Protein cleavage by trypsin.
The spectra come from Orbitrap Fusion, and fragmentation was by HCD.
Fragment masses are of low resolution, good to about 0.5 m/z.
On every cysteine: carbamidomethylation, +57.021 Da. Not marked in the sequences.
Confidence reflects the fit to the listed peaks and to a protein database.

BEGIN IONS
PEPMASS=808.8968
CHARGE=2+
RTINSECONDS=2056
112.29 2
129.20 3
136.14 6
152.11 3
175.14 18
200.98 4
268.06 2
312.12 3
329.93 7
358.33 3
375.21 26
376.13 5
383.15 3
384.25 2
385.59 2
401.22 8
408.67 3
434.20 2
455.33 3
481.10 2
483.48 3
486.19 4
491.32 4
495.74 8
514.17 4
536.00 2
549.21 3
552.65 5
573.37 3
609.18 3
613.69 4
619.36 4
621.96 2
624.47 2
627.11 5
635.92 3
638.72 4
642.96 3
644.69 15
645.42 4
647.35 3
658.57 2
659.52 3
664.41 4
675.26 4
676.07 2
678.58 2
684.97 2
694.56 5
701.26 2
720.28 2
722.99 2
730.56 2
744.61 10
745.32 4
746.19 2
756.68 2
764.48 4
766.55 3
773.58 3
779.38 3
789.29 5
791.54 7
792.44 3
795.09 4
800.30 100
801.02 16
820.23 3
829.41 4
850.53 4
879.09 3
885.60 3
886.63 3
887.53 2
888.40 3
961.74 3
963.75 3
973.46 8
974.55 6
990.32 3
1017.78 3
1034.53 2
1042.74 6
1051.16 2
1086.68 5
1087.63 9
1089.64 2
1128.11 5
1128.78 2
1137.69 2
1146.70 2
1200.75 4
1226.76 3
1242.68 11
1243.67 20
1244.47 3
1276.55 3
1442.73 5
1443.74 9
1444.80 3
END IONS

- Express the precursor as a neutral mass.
  The m/z less the proton mass (1.00728), all multiplied by 2, is 1615.779 Da.

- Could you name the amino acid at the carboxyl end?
  Arginine (R).

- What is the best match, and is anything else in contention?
  EAEAIISGAREDAER (prob. 99%)

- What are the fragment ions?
  y1 (175.14), b3-H2O (312.12), y3 (375.21), y3 isotope (376.13), b4-H2O (383.15), b4 (401.22), a5 (486.19), y5 (619.36), y12 2+ (644.69), y14 2+ (744.61), p-H2O 2+ (800.30), y7-NH3 (829.41), y9-NH3 (973.46), y9-NH3 isotope (974.55), b12 (1242.68), b14 (1442.73)

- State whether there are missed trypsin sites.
  Total missed: 1 (after R10).

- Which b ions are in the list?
  b4, b12 and b14.